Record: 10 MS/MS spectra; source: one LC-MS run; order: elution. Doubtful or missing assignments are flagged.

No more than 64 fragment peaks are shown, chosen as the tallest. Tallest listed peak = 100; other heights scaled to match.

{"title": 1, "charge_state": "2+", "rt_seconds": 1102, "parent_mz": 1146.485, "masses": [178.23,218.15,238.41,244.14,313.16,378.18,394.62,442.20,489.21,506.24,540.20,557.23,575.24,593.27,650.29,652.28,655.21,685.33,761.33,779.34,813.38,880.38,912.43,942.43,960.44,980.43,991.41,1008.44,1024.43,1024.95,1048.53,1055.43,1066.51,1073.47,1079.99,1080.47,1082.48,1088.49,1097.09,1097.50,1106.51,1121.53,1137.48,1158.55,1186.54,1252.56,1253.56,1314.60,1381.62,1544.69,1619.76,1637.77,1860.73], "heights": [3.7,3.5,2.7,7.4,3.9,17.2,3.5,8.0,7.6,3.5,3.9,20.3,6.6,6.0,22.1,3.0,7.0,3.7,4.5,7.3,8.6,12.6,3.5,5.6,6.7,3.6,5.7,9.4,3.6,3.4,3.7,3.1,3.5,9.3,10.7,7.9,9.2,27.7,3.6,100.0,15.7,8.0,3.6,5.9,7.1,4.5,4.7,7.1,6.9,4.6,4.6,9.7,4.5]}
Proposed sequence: RSS[Phospho]EDKQEMLQTEGSQC[Carbamidomethyl]AK
Reliability: moderate
Other possibilities: RS[Phospho]SEDKQEMLQTEGSQC[Carbamidomethyl]AK - very low
The fragments leave the site open.
What each peak is (top candidate):
- 1097.50: parent-98(2+)
- 650.29: y6
- 557.23: b5-98
- 378.18: y3
- 880.38: y8
- 1637.77: y14
- 1008.44: y9
- 1073.47: b9-98
- 813.38: b7-98
- 1121.53: y10
- 442.20: b4-98
- 489.21: y4-17
- 244.14: b2
- 779.34: y7
- 1186.54: b10-98
- 1314.60: b11-98
- 655.21: b5
- 1381.62: y12
- 593.27: y5
- 991.41: y9-17
- 942.43: b8-98
- 1253.56: y11 M+1
- 1544.69: b13-98
- 1619.76: y14-18
- 761.33: y7-18
- 1252.56: y11
- 313.16: b3-98
- 685.33: b6-98
- 1137.48: parent-18(2+)
- 506.24: y4
- 218.15: y2

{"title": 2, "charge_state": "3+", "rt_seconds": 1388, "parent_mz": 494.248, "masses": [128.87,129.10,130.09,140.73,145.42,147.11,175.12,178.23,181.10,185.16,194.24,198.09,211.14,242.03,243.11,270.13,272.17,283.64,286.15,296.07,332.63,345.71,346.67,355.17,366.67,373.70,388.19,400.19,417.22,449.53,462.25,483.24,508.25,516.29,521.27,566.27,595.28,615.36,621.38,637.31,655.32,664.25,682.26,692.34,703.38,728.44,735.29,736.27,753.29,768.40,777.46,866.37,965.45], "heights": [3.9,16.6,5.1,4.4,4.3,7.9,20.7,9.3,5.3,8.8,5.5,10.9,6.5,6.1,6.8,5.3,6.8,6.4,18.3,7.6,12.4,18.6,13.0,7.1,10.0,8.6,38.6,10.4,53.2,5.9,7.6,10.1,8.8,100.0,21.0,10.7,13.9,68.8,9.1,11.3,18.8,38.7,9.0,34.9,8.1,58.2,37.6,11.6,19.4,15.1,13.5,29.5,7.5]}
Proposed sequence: RES[Phospho]QTALVVNQR
Reliability: very high
Share of listed intensity explained: 62%
What each peak is:
- 516.29: y4
- 615.36: y5
- 728.44: y6
- 417.22: y3
- 664.25: b5-18
- 735.29: b6-18
- 866.37: b7
- 175.12: y1
- 753.29: b6
- 655.32: b6-98
- 286.15: b2
- 768.40: b7-98
- 332.63: b5-18(2+)
- 736.27: b6-17
- 400.19: y3-17
- 483.24: b4-98
- 682.26: b5
- 296.07: S[Phospho]Q internal
- 965.45: b8
- 355.17: b3-98
- 243.11: NQ internal

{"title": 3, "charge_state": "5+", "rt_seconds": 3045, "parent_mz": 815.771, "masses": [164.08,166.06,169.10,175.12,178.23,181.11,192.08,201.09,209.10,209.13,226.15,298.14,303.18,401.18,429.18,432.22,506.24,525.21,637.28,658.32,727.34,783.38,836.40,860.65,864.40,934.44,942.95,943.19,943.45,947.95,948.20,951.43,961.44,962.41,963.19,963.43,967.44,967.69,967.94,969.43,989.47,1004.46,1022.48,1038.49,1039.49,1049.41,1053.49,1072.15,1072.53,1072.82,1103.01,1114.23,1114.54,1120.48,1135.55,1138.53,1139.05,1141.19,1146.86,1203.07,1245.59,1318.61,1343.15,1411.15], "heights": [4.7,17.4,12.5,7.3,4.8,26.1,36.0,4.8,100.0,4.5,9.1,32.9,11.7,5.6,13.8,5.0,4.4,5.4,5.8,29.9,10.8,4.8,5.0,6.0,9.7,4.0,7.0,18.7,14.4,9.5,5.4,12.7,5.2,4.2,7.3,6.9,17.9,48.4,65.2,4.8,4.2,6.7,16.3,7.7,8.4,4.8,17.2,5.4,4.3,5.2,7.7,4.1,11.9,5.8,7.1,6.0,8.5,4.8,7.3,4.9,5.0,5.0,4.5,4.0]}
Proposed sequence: AHPAEMPKEDSTTFANREDSVVAETQLASHS[Phospho]PEEQR
Reliability: high
Share of listed intensity explained: 42%
What each peak is:
- 209.10: b2
- 298.14: PAE internal
- 658.32: y5
- 181.11: a2
- 1022.48: y9-98
- 429.18: PAEM internal
- 951.43: y8-98
- 303.18: y2
- 727.34: y6-98
- 864.40: b16(2+)
- 1038.49: b29(3+)
- 175.12: y1
- 1146.86: y30(3+)
- 1135.55: y10-98
- 637.28: b6
- 525.21: y8(2+)
- 961.44: y25(3+)
- 432.22: y3
- 1049.41: y8
- 506.24: b5

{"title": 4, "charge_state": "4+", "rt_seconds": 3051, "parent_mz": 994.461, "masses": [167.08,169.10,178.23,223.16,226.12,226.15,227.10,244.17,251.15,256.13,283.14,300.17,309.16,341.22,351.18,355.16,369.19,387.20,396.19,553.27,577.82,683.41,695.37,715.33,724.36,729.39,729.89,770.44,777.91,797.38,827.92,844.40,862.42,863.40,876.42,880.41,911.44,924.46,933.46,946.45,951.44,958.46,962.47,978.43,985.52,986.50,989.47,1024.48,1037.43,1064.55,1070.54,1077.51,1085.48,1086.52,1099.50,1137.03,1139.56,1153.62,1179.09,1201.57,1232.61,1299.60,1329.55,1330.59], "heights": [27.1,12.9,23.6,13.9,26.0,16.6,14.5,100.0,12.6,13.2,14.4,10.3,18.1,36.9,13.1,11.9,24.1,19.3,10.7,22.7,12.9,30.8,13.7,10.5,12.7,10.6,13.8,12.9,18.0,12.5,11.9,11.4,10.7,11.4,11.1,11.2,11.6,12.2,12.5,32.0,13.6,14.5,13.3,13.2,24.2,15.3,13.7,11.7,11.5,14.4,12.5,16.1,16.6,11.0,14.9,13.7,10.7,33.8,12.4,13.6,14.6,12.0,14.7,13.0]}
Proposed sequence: GNKSPS[Phospho]PPPDGS[Phospho]PAATPEIRVNHEPEPASGASPGATIPK
Reliability: very low
Other possibilities: GNKSPS[Phospho]PPPDGSPAAT[Phospho]PEIRVNHEPEPASGASPGATIPK - very low; GNKSPSPPPDGS[Phospho]PAAT[Phospho]PEIRVNHEPEPASGASPGATIPK - very low; GNKS[Phospho]PSPPPDGS[Phospho]PAATPEIRVNHEPEPASGASPGATIPK - very low
The fragments leave the site open.
What each peak is (top candidate):
- 244.17: y2
- 1153.62: y13
- 683.41: y7
- 226.12: PGA internal
- 985.52: y11
- 369.19: b4-18
- 553.27: b6-98
- 387.20: b4
- 226.15: y2-18
- 1099.50: b21-18(2+)
- 1064.55: y21(2+)
- 283.14: b3-17
- 256.13: PAS internal
- 351.18: VNH internal
- 770.44: y8
- 300.17: b3

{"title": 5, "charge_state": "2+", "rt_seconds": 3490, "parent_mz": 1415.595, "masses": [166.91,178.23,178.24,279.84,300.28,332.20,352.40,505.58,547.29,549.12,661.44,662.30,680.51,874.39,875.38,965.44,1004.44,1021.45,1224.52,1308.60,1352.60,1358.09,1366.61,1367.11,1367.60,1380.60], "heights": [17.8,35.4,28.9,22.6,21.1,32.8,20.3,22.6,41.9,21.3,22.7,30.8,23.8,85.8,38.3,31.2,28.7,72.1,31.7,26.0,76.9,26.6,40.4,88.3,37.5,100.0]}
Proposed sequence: MGQAGSTISNS[Phospho]HAQPFDFPDDSQNAK
Reliability: very low
Other possibilities: MGQAGSTIS[Phospho]NSHAQPFDFPDDSQNAK - very low; MGQAGS[Phospho]TISNSHAQPFDFPDDSQNAK - very low; MGQAGST[Phospho]ISNSHAQPFDFPDDSQNAK - very low
The fragments leave the site open.
What each peak is (top candidate):
- 1380.60: y12
- 1367.11: parent-98(2+) M+1
- 874.39: y8
- 1352.60: b14-98
- 1021.45: y9
- 547.29: y5
- 1366.61: parent-98(2+)
- 332.20: y3
- 1224.52: b13-98
- 662.30: y6
- 1004.44: y9-17

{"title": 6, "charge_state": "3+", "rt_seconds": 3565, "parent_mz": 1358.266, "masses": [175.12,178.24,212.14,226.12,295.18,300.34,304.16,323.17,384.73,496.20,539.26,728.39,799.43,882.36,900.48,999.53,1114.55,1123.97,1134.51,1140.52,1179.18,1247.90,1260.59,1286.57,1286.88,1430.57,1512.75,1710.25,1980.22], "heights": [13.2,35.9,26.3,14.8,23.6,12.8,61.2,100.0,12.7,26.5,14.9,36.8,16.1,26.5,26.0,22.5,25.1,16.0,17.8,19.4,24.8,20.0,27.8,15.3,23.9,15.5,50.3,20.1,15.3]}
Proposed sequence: ES[Phospho]PPQPPADDGAEEPGSETSDAKSTPTAEDVTAPLVDER
Reliability: very low
Other possibilities: ESPPQPPADDGAEEPGSETSDAKST[Phospho]PTAEDVTAPLVDER - very low; ESPPQPPADDGAEEPGSETS[Phospho]DAKSTPTAEDVTAPLVDER - very low; ESPPQPPADDGAEEPGS[Phospho]ETSDAKSTPTAEDVTAPLVDER - very low
The fragments leave the site open.
What each peak is (top candidate):
- 323.17: PPQ internal
- 304.16: y2
- 1512.75: y14
- 728.39: y6
- 496.20: PPADD internal
- 900.48: y8
- 799.43: y7
- 175.12: y1

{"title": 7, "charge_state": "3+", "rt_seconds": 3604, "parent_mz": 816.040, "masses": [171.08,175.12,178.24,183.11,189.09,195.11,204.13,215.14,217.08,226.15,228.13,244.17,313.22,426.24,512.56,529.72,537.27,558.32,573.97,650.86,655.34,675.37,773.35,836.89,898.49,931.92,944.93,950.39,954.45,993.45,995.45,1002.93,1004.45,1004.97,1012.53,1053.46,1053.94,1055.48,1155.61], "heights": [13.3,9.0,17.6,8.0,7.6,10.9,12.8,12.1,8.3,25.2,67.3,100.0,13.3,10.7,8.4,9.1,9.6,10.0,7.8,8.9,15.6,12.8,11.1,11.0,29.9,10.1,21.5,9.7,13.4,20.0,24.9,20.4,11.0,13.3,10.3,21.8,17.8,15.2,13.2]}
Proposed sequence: GGLLTSEEDSGFSTS[Phospho]PKDNSLPK
Reliability: low
Other possibilities: GGLLTSEEDSGFS[Phospho]TSPKDNSLPK - very low; GGLLTSEEDSGFST[Phospho]SPKDNSLPK - very low
The fragments leave the site open.
What each peak is (top candidate):
- 244.17: y2
- 228.13: b3
- 898.49: y8
- 226.15: y2-18
- 1053.46: y19(2+)
- 1002.93: y18(2+)
- 655.34: y6-18
- 171.08: TS-18 internal
- 1155.61: y11-98
- 215.14: LT internal
- 1004.45: y19-98(2+)
- 558.32: y5
- 950.39: y17-18(2+)
- 217.08: SE internal
- 189.09: TS internal

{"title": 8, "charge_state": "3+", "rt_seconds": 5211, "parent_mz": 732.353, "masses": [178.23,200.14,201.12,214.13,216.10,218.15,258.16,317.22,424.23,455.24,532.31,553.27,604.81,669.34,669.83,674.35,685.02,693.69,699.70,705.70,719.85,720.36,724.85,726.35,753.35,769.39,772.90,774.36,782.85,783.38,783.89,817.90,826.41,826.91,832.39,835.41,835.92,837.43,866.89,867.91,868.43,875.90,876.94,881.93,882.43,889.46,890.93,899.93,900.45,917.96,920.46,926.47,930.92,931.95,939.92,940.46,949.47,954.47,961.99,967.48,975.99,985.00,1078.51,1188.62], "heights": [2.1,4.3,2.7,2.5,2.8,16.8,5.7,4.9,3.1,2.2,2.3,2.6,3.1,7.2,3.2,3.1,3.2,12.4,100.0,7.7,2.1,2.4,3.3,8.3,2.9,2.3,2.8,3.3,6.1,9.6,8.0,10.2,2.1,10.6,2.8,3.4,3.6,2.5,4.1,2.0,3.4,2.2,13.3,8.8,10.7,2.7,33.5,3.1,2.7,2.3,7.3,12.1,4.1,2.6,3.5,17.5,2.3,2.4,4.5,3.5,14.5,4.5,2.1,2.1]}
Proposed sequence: RTPS[Phospho]EAERWLEEVSQVAK
Reliability: very high
Share of listed intensity explained: 66%
What each peak is:
- 699.70: parent-98(3+)
- 890.93: b15-98(2+)
- 940.46: b16-98(2+)
- 218.15: y2
- 975.99: b17-98(2+)
- 826.91: b14-98(2+)
- 783.38: b13-98(2+)
- 726.35: parent-18(3+)
- 920.46: y16-98(2+)
- 669.34: b11-98(2+)
- 782.85: b12(2+)
- 258.16: b2
- 317.22: y3
- 200.14: y2-18
- 930.92: b15-18(2+)
- 866.89: b14-18(2+)
- 939.92: b15(2+)
- 424.23: b4-98
- 604.81: b10-98(2+)
- 753.35: b7-98
- 216.10: SQ internal
- 832.39: b13(2+)
- 772.90: y13(2+)
- 889.46: y8
- 201.12: y2-17
- 553.27: b5-98
- 837.43: y14(2+)
- 532.31: y5
- 875.90: b14(2+)
- 455.24: b8-98(2+)
- 1188.62: y10

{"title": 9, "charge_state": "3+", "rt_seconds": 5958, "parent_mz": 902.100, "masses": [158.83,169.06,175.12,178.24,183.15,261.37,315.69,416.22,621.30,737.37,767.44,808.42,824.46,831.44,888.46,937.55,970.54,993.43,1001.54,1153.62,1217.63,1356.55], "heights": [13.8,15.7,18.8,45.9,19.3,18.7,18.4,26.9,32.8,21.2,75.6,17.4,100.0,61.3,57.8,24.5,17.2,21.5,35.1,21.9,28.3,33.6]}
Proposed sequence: KGSLS[Phospho]IEDTFESISELGPLELM[Oxidation]GR
Reliability: very low
Other possibilities: KGS[Phospho]LSIEDTFESISELGPLELM[Oxidation]GR - very low; KGSLSIEDTFES[Phospho]ISELGPLELM[Oxidation]GR - very low; KGSLSIEDT[Phospho]FESISELGPLELM[Oxidation]GR - very low
The fragments leave the site open.
What each peak is (top candidate):
- 824.46: y8-64
- 767.44: y7-64
- 831.44: y7
- 888.46: y8
- 1001.54: y9
- 1356.55: b12-18
- 621.30: y5
- 1217.63: y11
- 416.22: y7(2+)
- 937.55: y9-64
- 1153.62: y11-64
- 993.43: b9-18
- 175.12: y1

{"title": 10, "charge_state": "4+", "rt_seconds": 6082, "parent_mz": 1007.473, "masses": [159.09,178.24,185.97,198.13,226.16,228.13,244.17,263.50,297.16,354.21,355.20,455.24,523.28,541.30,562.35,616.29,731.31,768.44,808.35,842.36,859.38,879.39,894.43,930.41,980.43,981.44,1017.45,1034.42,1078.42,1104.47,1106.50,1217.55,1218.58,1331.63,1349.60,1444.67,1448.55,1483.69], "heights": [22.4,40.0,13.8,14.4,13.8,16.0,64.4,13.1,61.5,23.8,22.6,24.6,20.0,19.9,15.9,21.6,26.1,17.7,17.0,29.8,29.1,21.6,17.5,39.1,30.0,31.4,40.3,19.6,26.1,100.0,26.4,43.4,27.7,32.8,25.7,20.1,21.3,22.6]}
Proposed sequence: TES[Phospho]IEEHATPNSAPAQWPGVSSLINLLSSAQDEDQPK
Reliability: low
Other possibilities: T[Phospho]ESIEEHATPNSAPAQWPGVSSLINLLSSAQDEDQPK - very low; TESIEEHAT[Phospho]PNSAPAQWPGVSSLINLLSSAQDEDQPK - very low
The fragments leave the site open.
What each peak is (top candidate):
- 1104.47: y10
- 244.17: y2
- 297.16: PAQ internal
- 1217.55: y11
- 1017.45: y9
- 930.41: y8
- 981.44: b9-98 M+1
- 980.43: b9-98
- 842.36: y7-17
- 859.38: y7
- 731.31: y6
- 1078.42: b9
- 1349.60: b13-98
- 354.21: y3-18
- 355.20: y3-17
- 159.09: imm. W
- 879.39: b8-98
- 616.29: y5
- 1444.67: y13
- 541.30: PGVSSL internal
- 808.35: b7-98
- 228.13: IN internal
- 226.16: y2-18

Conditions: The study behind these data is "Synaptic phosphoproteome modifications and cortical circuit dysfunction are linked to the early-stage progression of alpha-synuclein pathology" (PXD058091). Material from Mus musculus was analysed. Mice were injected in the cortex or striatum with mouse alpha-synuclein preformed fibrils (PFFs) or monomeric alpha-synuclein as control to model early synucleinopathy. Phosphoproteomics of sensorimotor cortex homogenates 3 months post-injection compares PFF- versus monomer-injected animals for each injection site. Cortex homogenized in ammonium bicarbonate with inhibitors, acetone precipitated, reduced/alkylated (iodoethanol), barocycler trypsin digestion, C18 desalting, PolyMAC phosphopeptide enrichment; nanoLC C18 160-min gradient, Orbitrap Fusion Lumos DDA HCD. Sample details: strain: C57; material: sensorimotor cortex homogenate; treatment: alpha-synuclein preformed fibrils; time: 3 months post-injection; extract: phosphopeptide enrichment (PolyMAC). The digest was prepared with trypsin. Acquired on Orbitrap Fusion Lumos with HCD.